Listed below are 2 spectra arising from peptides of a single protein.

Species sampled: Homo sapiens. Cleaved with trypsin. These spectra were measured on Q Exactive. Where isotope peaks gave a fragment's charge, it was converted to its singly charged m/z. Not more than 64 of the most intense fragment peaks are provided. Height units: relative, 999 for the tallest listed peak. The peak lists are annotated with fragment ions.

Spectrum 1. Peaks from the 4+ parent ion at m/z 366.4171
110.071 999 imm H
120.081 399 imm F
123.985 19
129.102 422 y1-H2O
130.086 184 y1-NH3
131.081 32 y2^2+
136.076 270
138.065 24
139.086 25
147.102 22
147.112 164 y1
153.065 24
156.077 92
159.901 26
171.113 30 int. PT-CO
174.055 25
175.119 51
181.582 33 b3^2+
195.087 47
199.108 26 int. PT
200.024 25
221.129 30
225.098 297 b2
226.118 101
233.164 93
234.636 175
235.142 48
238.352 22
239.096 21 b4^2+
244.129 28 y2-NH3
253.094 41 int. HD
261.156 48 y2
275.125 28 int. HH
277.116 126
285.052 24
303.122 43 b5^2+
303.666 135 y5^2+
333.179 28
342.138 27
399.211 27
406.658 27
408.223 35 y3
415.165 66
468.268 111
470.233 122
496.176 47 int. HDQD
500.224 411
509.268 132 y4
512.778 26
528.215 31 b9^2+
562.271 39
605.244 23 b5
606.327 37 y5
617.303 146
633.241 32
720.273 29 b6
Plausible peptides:
#1 SHHDQDHPTFNK	near certain, 99%

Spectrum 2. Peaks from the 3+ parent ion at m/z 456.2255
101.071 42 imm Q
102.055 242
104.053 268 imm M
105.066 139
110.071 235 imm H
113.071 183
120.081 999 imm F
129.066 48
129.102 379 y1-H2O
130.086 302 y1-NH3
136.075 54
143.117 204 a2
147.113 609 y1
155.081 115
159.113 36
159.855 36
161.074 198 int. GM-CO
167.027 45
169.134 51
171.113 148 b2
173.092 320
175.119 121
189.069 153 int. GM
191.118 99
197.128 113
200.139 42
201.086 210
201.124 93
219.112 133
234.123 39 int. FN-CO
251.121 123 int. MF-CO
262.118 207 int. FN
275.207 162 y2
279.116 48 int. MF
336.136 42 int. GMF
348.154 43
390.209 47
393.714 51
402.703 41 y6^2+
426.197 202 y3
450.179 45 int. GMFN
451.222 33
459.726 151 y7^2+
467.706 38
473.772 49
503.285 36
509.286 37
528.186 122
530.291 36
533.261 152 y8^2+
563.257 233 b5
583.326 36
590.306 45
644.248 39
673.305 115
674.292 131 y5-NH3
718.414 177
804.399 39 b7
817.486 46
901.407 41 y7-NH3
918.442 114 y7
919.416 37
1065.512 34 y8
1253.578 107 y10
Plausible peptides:
#1 LGMFNIQHC(+47.98)KK	very likely, 90%

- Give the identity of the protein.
  Alpha-1-antitrypsin (SERPINA1, P01009).

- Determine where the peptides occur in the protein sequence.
  SHHDQDHPTFNK (38-49), LGMFNIQHCKK (248-258).

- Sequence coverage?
  They account for 23 of the protein's 418 residues (6%).